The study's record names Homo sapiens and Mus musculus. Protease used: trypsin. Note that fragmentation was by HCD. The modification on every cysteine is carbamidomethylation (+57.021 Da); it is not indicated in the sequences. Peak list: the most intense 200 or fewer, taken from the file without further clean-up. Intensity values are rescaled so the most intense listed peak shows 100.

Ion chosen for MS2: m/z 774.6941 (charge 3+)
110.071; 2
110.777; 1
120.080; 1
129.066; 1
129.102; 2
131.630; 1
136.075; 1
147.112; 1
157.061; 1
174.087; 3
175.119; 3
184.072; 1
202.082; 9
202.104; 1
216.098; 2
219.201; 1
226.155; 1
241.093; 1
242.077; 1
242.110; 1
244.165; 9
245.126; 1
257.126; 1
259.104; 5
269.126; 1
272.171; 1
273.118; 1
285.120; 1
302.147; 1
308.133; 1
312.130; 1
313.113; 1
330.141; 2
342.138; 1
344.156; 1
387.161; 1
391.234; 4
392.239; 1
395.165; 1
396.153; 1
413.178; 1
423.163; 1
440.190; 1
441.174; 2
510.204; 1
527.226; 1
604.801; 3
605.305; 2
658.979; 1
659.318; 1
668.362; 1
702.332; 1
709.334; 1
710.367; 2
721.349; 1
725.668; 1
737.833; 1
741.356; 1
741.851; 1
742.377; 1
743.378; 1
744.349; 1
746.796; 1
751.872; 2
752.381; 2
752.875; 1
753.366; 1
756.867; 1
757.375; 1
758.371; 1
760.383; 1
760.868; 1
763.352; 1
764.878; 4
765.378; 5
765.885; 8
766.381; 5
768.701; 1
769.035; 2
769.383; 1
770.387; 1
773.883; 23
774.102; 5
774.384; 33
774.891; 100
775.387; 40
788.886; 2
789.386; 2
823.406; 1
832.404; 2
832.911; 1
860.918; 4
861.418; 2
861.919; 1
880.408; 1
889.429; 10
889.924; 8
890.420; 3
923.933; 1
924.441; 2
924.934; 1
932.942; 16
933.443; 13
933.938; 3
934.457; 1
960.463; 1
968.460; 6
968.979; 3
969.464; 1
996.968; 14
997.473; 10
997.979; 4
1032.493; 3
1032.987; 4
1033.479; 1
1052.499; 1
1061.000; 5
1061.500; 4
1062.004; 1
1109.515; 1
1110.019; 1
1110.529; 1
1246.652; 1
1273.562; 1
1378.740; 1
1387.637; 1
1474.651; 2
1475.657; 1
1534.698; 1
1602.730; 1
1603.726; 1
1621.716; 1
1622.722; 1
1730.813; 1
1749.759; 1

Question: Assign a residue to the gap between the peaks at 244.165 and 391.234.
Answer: The separation is 147.069, consistent with phenylalanine (F) at residue mass 147.068.

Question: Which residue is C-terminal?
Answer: Lysine (K).

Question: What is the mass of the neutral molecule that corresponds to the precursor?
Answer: 2321.060 Da; that is (m/z − 1.00728) times 3.

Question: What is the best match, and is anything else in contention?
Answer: NSGAGASGGSGSGENGRVVSQDFPK [99%]

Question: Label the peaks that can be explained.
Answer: 147.112 = y1 +K | 244.165 = y2 +P | 391.234 = y3 +F | 721.349 = y6 +SQD | 1246.652 = y11 | 760.383 = y14²⁺ +SGE | 788.886 = y15²⁺ +G | 832.404 = y16²⁺ +S | 860.918 = y17²⁺ +G | 889.429 = y18²⁺ +G | 932.942 = y19²⁺ +S | 968.460 = y20²⁺ +A | 996.968 = y21²⁺ +G | 1032.493 = y22²⁺ +A | 1061.000 = y23²⁺ +G | 202.082 = b2 +NS | 259.104 = b3 +G | 330.141 = b4 +A | 387.161 = b5 +G | 129.102 = y1-H2O | 226.155 = y2-H2O | 751.872 = y14-NH3²⁺ | 823.406 = y16-H2O²⁺ | 923.933 = y19-H2O²⁺ | 1052.499 = y23-NH3²⁺ | 184.072 = b2-H2O | 241.093 = b3-H2O | 242.077 = b3-NH3 | 312.130 = b4-H2O | 313.113 = b4-NH3 | 440.190 = b6-H2O | 441.174 = b6-NH3 | 527.226 = b7-H2O | 174.087 = a2 | 302.147 = a4 | 129.066 = GA internal | 216.098 = SQ internal | 245.126 = FP internal | 257.126 = GAGA internal | 273.118 = SGAG internal | 120.080 = imm F | 392.239 = y3+i | 789.386 = y15²⁺+i | 832.911 = y16²⁺+i | 861.418 = y17²⁺+i | 861.919 = y17²⁺+2i | 889.924 = y18²⁺+i | 890.420 = y18²⁺+2i | 924.441 = y19-H2O²⁺+i | 933.443 = y19²⁺+i | 933.938 = y19²⁺+2i | 997.473 = y21²⁺+i | 997.979 = y21²⁺+2i | 1032.987 = y22²⁺+i | 1061.500 = y23²⁺+i | 1062.004 = y23²⁺+2i

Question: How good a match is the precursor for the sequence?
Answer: Calculated m/z 774.6950 implies an error of -1.2 ppm.

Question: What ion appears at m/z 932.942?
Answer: The signal at m/z 932.942 is annotated y19²⁺: the last 19 residues (SGGSGSGENGRVVSQDFPK), charge 2+.

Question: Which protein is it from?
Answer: Glutamate receptor 1 (Gria1, P23818, Mus musculus), residues 862 to 886.

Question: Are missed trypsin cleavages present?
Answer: Missed cleavage count: 1; located after R17.